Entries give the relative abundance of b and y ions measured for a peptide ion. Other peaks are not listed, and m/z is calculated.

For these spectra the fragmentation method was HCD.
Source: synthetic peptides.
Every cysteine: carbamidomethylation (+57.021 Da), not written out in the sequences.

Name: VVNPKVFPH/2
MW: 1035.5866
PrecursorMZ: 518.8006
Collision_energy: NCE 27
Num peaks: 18
156.077 999 y1
199.144 519 b2
253.130 410 y2
313.187 290 b3
314.184 100 y5 2+
362.711 260 y6 2+
400.198 100 y3
419.732 949 y7 2+
441.266 40 b8 2+
469.266 330 y8 2+
499.266 110 y4
627.361 80 y5
637.403 100 b6
724.414 879 y6
784.472 360 b7
838.457 669 y7
881.524 170 b8
937.525 70 y8

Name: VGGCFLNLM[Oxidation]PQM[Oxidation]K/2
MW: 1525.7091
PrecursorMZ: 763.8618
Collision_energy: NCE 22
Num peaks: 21
147.113 50 y1
294.148 70 y2
374.149 100 b4
422.207 10 y3
519.260 999 y4
521.218 100 b5
577.291 10 y9 2+
634.302 160 b6
657.306 50 y10 2+
666.295 310 y5
685.817 90 y11 2+
714.328 70 y12 2+
748.345 70 b7
779.379 170 y6
861.429 100 b8
893.422 300 y7
1006.506 160 y8
1008.464 250 b9
1153.574 100 y9
1233.575 20 b11
1380.611 20 b12

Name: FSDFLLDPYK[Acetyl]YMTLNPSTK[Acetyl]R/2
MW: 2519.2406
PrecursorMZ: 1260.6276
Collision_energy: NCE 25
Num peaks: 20
175.119 50 y1
350.135 70 b3
497.203 60 b4
610.287 250 b5
630.357 999 y5
723.371 320 b6
744.400 609 y6
838.398 549 b7
841.932 220 y13 2+
857.484 180 y7
958.532 300 y8
1086.064 60 y17 2+
1089.572 260 y9
1252.635 629 y10
1268.620 170 b10
1422.741 220 y11
1431.683 60 b11
1682.857 899 y13
1797.884 410 y14
1910.968 160 y15

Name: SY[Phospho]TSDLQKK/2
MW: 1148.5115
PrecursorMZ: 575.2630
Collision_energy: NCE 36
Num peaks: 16
147.113 200 y1
275.208 350 y2
331.069 999 b2
359.708 20 y6 2+
403.266 130 y3
410.232 50 y7 2+
432.117 230 b3
516.350 250 y4
519.149 30 b4
531.747 90 y8 2+
631.377 150 y5
634.176 130 b5
718.409 400 y6
747.260 20 b6
819.457 689 y7
1062.487 40 y8